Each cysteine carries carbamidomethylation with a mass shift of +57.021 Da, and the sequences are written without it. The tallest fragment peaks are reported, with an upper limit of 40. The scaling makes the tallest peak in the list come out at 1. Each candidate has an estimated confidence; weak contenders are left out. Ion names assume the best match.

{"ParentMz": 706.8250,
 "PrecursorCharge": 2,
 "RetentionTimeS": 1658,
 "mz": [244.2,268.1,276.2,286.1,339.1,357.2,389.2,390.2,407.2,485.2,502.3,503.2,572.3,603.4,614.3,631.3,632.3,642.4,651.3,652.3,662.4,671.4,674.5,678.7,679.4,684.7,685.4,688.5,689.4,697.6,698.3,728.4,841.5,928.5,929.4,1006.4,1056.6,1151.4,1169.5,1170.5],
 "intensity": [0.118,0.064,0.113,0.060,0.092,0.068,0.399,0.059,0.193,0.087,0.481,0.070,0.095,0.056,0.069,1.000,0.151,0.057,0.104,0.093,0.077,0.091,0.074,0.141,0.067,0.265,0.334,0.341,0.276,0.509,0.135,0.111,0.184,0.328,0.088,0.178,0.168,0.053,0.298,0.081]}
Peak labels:
244.2 y2
407.2 y3
685.4 y5
841.5 y7
928.5 y8
1056.6 y9
286.1 b3
357.2 b4
485.2 b5
572.3 b6
728.4 b8
1006.4 b10
1169.5 b11
389.2 y3-H2O
268.1 b3-H2O
339.1 b4-H2O
1151.4 b11-H2O
697.6 p-H2O²⁺
929.4 y8 M+1
1170.5 b11 M+1
Peptide: [+26.0157]-DGSAQSGVDYYPK (highly likely, 85%); alternatively another sequence or form (less likely, 15%)
Theoretical neutral mass: 1411.6256 Da
Intensity explained: 49%
Bond coverage: 7 of 12
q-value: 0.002
Observed mass: 1411.635 Da
Stretches of unproven order: D1-S3, G7-V8, D9-Y10, P12-K13

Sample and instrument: Recorded for this sample: run type: standard; material: synthetic tryptic peptide pool. Instrument: Orbitrap Fusion ETD; fragmentation: CID. Fragment m/z values are accurate only to about 0.5. Material: synthetic peptides.